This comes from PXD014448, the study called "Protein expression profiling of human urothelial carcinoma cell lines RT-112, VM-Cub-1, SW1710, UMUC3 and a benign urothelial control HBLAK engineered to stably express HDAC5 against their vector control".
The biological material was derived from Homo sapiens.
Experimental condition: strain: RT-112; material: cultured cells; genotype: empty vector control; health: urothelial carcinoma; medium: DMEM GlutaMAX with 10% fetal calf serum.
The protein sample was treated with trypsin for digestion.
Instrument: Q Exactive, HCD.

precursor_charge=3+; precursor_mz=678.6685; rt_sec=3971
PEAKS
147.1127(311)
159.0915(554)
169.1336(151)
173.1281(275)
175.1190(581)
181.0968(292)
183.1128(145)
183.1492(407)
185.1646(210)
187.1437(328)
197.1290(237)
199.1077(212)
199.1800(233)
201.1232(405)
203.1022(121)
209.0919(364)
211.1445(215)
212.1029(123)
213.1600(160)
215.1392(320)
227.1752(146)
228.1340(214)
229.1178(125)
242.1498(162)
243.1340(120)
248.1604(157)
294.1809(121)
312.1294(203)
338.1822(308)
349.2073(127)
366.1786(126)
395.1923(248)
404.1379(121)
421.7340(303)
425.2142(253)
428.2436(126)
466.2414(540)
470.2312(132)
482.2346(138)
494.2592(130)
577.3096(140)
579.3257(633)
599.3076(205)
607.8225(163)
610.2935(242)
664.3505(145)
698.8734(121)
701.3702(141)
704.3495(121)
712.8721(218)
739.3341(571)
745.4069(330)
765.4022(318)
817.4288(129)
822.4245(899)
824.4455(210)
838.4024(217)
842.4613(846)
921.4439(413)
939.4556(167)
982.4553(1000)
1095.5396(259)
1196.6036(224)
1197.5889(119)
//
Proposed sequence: SSHLGQEVTLC(+57.02)GWIQYR
P(correct): 0.99
Next best: none
Modified residues: carbamidomethylation on C11
Molecular formula: C89H136N26O27S
Theoretical neutral mass: 2032.9789 Da
Error: +2.3 ppm
Explained intensity: 55%
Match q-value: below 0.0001
Protein match: Aspartate--tRNA ligase, mitochondrial (DARS2, Q6PI48)
Organism: Homo sapiens
Order taken from the database: S1-H3
Assignments:
imm(W) 159.0915
int VT-CO 173.1281
y1 175.1190
int VT-H2O 183.1128
int TL-CO 187.1437
int TL-H2O 197.1290
int VT 201.1232
int TL 215.1392
int EV 229.1178
int IQ 242.1498
b3 312.1294
y2 338.1822
int C(+57.02)GW 404.1379
b4 425.2142
y3 466.2414
b9 2+ 470.2312
b5 482.2346
y4 579.3257
b6 610.2935
b7 739.3341
y5 765.4022
y6 822.4245
b8 838.4024
b9-H2O 921.4439
b9 939.4556
y7 982.4553
y8 1095.5396